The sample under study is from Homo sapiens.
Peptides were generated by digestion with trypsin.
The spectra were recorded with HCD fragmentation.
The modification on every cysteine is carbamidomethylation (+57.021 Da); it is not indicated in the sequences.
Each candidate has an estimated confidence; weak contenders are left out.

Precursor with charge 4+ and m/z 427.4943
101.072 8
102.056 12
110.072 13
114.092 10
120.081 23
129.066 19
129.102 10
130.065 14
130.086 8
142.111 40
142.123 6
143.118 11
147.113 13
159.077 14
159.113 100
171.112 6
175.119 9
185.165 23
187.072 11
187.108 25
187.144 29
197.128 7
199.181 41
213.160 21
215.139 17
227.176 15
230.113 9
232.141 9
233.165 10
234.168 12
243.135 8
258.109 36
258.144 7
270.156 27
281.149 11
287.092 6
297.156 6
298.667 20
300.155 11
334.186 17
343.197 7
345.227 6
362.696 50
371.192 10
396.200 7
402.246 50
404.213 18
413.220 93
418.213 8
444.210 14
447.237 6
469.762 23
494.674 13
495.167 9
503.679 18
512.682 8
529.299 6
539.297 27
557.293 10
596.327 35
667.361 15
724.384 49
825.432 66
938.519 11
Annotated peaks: y(1) +R = 175.119 | y(2) +G = 232.141 | y(3) +I = 345.227 | y(4) +G = 402.246 | y(5)++ +H = 270.156 | y(6) +G = 596.327 | y(6)++ = 298.667 | y(7) +A = 667.361 | y(7)++ = 334.186 | y(8) +G = 724.384 | y(8)++ = 362.696 | y(9) +T = 825.432 | y(9)++ = 413.220 | y(10) +I = 938.519 | y(10)++ = 469.762 | b(2) +SV = 187.108 | b(3) +A = 258.144 | b(5) +GE = 444.210 | b(6) +I = 557.293 | y(9)-H2O++ = 404.213 | b(4)-H2O = 297.156 | a(2) = 159.113 | a(6) = 529.299 | AG-CO internal = 101.072 | AG internal = 129.066 | VA-CO internal = 143.118 | TG internal = 159.077 | VA internal = 171.112 | IV-CO internal = 185.165 | GE internal = 187.072 | IT-CO internal = 187.144 | IT-H2O internal = 197.128 | LI-CO internal = 199.181 | IV internal = 213.160 | IT internal = 215.139 | LI internal = 227.176 | TGA internal = 230.113 | EI internal = 243.135 | AGE internal = 258.109 | GEI internal = 300.155 | ITGA internal = 343.197 | AGEI internal = 371.192 | immonium E = 102.056 | immonium H = 110.072
Peptide: SVAGEIVLITGAGHGIGR
Posterior probability: 0.99
Mods: none
Molecular formula: C74H127N23O23
Monoisotopic mass: 1705.9475 Da
Mass error: +0.3 ppm
Bond coverage: 14 of 17
Source protein: 17-beta-hydroxysteroid dehydrogenase 13 (HSD17B13, Q7Z5P4)
Organism: Homo sapiens
Precursor neutral mass: 1705.948 Da